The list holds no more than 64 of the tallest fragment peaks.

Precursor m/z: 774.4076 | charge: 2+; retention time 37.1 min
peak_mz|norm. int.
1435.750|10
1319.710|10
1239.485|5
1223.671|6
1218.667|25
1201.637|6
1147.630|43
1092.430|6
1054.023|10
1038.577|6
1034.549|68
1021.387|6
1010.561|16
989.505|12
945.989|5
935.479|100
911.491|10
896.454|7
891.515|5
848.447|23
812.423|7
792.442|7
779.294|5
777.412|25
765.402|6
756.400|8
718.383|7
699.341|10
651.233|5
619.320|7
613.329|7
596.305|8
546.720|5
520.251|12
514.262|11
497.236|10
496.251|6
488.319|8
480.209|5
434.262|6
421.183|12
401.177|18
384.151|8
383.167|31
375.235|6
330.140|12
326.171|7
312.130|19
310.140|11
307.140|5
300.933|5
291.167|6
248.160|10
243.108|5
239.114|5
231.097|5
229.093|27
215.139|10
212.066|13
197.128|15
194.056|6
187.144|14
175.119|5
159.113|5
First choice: NNTALVSASSDLTVR (very high, 99%)
PTMs: none
Formula: C63H110N20O25
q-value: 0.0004
Residues the ladder does not order: S9-D11, T13-V14
Identified fragments:
  935.48 y9
  1034.55 y10
  1147.63 y11
  383.17 b4-H2O
  229.09 b2
  1218.67 y12
  777.41 y7
  848.45 y8
  312.13 b3-H2O
  401.18 b4
  212.07 b2-NH3
  330.14 b3
  514.26 b5
  497.24 b5-NH3
  1319.71 y13
  596.31 b6-NH3
  488.32 y4
  384.15 b4-NH3
  613.33 b6
  496.25 b5-H2O
  375.24 y3
  1201.64 y12-NH3
  765.40 precursor-H2O++
  175.12 y1
Likely co-fragmented peptide: LTESVNQNPHYFVASTVSVTK/3 at m/z 774.40, with b2 215.14, y2 248.16, y4 434.26, y8 792.44, y9 891.52, y10 1038.58, y13 1435.75

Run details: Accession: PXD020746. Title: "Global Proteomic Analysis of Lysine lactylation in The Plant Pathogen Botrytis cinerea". Sample conditions: organism: Botrytis cinerea; strain: B05.10; material: mycelium; genotype: wild type; medium: YEPD; extract: anti-lactyllysine enriched tryptic peptides. Proteolysis was carried out with trypsin. MS2 spectra: HCD, acquired on Q Exactive HF.